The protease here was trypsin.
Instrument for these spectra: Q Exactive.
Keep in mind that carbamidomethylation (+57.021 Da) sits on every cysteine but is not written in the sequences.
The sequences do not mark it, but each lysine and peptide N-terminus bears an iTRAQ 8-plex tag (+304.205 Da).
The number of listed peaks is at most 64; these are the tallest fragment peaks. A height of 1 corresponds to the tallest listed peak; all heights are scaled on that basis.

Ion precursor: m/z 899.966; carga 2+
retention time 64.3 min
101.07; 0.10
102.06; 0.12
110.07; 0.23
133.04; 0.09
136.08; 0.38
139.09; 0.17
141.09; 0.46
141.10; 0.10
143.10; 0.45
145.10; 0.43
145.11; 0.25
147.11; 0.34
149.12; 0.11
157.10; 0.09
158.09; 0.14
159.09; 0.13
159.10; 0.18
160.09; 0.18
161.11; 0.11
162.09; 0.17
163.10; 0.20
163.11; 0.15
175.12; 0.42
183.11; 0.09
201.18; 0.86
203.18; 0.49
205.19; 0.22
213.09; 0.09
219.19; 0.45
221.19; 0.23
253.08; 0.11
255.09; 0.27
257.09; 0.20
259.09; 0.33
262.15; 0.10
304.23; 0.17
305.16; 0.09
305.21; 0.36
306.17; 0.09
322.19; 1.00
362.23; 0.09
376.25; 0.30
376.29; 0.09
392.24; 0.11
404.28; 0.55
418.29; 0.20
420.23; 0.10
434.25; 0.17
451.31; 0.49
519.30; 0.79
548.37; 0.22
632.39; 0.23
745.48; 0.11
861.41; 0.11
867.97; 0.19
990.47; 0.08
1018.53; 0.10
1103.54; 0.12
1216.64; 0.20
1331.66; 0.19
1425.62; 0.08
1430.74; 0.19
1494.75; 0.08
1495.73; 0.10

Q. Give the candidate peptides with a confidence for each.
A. VDIIENQVM[Oxidation]DFR (confidence 0.99)

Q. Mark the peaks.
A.
imm(Q) 101.07
imm(E) 102.06
y1-NH3 158.09
y1 175.12
y2-NH3 305.16
y2 322.19
a1 376.29
b1 404.28
b2 519.30
b3 632.39
b4 745.48
prec-CH4SO(2+) 867.97
y8-CH4SO 990.47
y9-CH4SO 1103.54
y11-CH4SO 1331.66

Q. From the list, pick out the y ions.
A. y1 and y2.

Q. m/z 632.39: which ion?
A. It is b3 at m/z 632.39: the first 3 residues (VDI), charge 1+.